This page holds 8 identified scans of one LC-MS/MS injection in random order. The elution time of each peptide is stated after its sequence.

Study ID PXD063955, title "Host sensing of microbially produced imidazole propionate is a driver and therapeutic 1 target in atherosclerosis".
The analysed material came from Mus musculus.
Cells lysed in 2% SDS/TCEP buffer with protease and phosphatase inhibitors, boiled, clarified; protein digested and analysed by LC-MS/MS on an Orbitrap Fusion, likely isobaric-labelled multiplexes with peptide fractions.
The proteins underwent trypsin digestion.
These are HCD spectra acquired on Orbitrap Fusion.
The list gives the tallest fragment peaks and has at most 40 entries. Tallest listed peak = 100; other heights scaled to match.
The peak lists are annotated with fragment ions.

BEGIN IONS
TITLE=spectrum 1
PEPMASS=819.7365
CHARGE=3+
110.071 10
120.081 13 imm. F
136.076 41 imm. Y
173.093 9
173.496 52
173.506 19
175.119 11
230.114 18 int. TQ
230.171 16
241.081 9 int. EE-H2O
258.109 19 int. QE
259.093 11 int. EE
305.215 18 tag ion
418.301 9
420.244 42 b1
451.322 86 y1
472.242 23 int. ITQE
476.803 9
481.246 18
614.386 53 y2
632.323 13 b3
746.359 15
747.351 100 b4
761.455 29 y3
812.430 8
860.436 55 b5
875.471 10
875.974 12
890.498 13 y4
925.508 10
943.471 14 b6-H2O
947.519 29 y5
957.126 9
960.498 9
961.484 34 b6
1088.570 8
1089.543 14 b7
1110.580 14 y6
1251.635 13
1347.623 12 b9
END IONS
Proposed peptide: (tmtpro)-N(deam)PDDITQEEYGEFYK(tmtpro)
Assignment confidence: secure, 99%
RT (min): 187.1

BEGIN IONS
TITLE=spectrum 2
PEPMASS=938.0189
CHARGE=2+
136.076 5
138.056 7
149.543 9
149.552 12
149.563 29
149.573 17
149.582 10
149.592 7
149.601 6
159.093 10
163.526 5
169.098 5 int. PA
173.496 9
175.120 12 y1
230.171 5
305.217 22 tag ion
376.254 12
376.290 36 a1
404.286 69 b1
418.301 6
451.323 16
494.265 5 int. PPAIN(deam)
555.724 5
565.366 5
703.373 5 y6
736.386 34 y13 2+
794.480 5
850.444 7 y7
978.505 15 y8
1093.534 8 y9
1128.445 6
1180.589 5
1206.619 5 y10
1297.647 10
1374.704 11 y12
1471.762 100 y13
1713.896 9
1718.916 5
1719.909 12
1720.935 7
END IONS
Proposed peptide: (tmtpro)-VPPAIN(deam)QFTQALDR
Assignment confidence: probable, 95%
RT (min): 250.3

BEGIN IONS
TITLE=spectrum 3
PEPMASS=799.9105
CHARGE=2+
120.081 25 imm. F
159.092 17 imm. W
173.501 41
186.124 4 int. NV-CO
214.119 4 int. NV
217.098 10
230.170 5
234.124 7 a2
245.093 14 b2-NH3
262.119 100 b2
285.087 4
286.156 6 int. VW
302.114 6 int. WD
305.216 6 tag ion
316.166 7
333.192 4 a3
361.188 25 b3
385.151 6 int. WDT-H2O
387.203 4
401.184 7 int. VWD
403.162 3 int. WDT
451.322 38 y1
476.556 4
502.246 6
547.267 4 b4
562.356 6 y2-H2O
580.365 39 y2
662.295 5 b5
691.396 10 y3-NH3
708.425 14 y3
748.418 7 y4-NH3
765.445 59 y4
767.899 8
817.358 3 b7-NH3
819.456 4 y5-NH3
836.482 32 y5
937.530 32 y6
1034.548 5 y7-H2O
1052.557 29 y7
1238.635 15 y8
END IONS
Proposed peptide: FNVWDTAGQEK(tmtpro)
Assignment confidence: secure, 99%
RT (min): 116.0

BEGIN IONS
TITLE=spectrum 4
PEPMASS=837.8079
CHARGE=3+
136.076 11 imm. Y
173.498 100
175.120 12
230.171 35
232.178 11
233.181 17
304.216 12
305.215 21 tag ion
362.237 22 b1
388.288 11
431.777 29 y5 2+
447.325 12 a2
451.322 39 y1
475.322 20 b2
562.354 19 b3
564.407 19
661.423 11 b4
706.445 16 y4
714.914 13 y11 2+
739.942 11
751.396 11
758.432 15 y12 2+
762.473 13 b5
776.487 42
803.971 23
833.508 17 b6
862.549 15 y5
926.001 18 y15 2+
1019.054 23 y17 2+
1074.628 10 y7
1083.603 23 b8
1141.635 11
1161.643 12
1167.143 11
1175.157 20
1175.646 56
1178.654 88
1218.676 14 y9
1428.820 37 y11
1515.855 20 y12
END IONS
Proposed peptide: (tmtpro)-GISVTAYSPLGSPDRPSAK(tmtpro)
Assignment confidence: secure, 99%
RT (min): 131.9

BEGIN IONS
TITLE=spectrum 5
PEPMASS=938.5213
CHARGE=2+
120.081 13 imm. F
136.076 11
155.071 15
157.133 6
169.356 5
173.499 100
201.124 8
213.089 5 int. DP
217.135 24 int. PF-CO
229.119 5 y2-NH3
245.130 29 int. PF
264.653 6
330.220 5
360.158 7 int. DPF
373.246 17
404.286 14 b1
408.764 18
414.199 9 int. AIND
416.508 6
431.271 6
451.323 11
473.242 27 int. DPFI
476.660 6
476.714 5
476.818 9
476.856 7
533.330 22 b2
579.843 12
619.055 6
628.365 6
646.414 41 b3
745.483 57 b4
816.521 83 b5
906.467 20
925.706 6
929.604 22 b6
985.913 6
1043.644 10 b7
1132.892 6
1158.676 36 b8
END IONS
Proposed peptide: (tmtpro)-VEIVAINDPFIDLN
Assignment confidence: secure, 99%
RT (min): 344.8

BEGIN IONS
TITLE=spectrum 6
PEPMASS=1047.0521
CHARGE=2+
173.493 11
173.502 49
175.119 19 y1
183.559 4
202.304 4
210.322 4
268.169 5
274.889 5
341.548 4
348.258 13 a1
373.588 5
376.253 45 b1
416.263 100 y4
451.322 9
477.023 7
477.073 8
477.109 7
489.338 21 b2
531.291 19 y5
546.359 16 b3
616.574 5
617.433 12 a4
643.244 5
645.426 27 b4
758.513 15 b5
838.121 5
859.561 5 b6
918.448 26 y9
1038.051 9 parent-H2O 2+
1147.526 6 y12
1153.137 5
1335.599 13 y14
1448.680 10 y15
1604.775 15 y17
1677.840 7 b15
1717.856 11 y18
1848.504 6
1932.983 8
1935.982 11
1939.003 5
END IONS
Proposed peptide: (tmtpro)-AIGVLTSGGDAQGMN(deam)AAVR
Assignment confidence: secure, 99%
RT (min): 151.3

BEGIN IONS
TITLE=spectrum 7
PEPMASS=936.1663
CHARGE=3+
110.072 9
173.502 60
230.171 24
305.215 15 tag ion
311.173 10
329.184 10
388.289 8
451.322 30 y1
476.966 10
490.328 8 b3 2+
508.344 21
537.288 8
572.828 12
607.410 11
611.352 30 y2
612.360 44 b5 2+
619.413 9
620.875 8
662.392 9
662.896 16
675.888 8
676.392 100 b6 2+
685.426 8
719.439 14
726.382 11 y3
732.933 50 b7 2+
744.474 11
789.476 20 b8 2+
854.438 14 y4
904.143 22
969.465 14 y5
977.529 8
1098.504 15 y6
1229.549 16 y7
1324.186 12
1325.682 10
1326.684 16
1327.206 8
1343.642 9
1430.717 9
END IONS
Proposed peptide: (tmtpro)-K(tmtpro)LEEDQIIMEDQN(deam)C(cam)K(tmtpro)
Assignment confidence: probable, 95%
RT (min): 129.7

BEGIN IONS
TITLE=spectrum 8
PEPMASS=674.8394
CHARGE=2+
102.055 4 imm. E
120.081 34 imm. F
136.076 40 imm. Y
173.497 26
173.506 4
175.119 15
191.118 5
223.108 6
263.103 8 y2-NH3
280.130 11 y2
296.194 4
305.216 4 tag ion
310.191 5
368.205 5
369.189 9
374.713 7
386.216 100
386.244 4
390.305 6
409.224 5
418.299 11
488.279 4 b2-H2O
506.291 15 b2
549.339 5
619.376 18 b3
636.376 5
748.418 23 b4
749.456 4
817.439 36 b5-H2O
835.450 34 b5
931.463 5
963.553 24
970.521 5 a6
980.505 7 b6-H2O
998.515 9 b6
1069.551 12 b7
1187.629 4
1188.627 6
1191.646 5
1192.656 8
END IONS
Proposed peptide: (tmtpro)-NSLESYAFN
Assignment confidence: secure, 99%
RT (min): 156.8